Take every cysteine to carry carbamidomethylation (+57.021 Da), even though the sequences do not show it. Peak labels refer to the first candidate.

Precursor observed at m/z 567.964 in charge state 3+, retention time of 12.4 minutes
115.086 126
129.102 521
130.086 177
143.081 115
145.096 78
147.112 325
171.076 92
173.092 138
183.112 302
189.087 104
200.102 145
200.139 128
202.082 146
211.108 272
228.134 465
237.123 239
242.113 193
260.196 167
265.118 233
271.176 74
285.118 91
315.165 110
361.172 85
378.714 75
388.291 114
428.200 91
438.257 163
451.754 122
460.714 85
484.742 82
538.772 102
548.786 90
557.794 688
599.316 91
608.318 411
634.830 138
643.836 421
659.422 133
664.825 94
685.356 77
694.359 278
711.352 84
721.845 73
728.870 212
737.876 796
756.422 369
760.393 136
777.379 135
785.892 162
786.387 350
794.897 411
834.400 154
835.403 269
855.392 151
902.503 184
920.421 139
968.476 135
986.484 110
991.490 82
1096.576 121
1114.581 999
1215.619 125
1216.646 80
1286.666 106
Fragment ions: y1 +K at 147.112, y2 +I at 260.196, y3 +K at 388.291, y5 +RD at 659.422, y7 +QD at 902.503, y7^2+ at 451.754, y9 +PD at 1114.581, y9^2+ at 557.794, y10 +T at 1215.619, y10^2+ at 608.318, y11 +A at 1286.666, y11^2+ at 643.836, y12^2+ +T at 694.359, y13^2+ +S at 737.876, y14^2+ +N at 794.897, b2 +IN at 228.134, b3 +S at 315.165, b7 at 685.356, b13^2+ at 721.845, y1-18 at 129.102, y1-17 at 130.086, y9-18 at 1096.576, y9-18^2+ at 548.786, y10-18^2+ at 599.316, y11-18^2+ at 634.830, y13-18^2+ at 728.870, y14-18^2+ at 785.892, y14-17^2+ at 786.387, b2-17 at 211.108, a2 at 200.139, int. TA-28 at 145.096, int. ST-18 at 171.076, int. TA at 173.092, int. ST at 189.087, int. NS at 202.082, int. STAT at 361.172
Candidate peptides:
1. INSTATPDQDRDKIK: 99%
Formula: C70H120N22O27 | Matched intensity: 69% | Bond coverage: 12 of 14 | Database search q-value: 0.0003 | Taxon: Homo sapiens | Order not fixed by the main ion series: Q9-D10, R11-D12

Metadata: The analysed material came from Homo sapiens. The sample was digested using trypsin. Mass spectrometer Q Exactive, fragmentation HCD.